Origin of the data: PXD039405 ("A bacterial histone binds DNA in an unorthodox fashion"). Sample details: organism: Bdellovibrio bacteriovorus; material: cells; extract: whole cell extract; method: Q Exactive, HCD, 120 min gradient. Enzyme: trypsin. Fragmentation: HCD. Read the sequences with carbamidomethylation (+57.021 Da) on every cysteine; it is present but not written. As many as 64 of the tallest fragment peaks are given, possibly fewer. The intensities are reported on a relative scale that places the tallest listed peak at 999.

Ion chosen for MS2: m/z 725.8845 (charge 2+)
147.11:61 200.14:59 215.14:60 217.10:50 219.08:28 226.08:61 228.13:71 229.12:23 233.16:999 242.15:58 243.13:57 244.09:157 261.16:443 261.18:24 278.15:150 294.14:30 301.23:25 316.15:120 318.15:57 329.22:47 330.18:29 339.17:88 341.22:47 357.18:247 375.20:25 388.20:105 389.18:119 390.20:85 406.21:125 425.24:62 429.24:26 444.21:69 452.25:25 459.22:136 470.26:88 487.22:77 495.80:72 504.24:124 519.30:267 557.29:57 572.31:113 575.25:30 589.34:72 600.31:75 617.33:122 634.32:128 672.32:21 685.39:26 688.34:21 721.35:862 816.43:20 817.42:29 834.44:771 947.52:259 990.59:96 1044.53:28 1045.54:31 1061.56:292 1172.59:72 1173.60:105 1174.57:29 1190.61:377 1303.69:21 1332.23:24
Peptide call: FLENLISDLQMK, probability 99%
Modifications: none | Monoisotopic mass: 1449.7538 Da | Matched intensity: 87% | Bonds covered: 11 of 11 | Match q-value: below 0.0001 | Order taken from the database: none
What each peak is:
| m/z | ion |
|---|---|
| 233.16 | a2 |
| 721.35 | y6 |
| 834.44 | y7 |
| 261.16 | b2 |
| 1190.61 | y10 |
| 1061.56 | y9 |
| 519.30 | y4 |
| 947.52 | y8 |
| 357.18 | internal LEN |
| 244.09 | internal EN |
| 278.15 | y2 |
| 634.32 | y5 |
| 406.21 | y3 |
| 504.24 | b4 |
| 617.33 | b5 |
| 316.15 | internal ISD |
| 389.18 | y3-NH3 |
| 388.20 | y3-H2O |
| 1173.60 | b10 |
| 339.17 | internal LEN-H2O |
| 470.26 | internal LENL |
| 390.20 | b3 |
| 487.22 | b4-NH3 |
| 600.31 | b5-NH3 |
| 1172.59 | y10-H2O |
| 589.34 | a5 |
| 228.13 | internal NL |
| 444.21 | internal SDLQ |
| 226.08 | internal EN-H2O |
| 147.11 | y1 |
| 215.14 | internal LE-CO |
| 200.14 | internal NL-CO |
| 242.15 | internal LQ |
| 243.13 | internal LE |
| 341.22 | internal NLI |
| 1045.54 | y9-NH3 iso1 |
| 1044.53 | y9-NH3 |
| 429.24 | internal LISD |
| 229.12 | internal DL |
| 1303.69 | y11 |
| 816.43 | y7-H2O |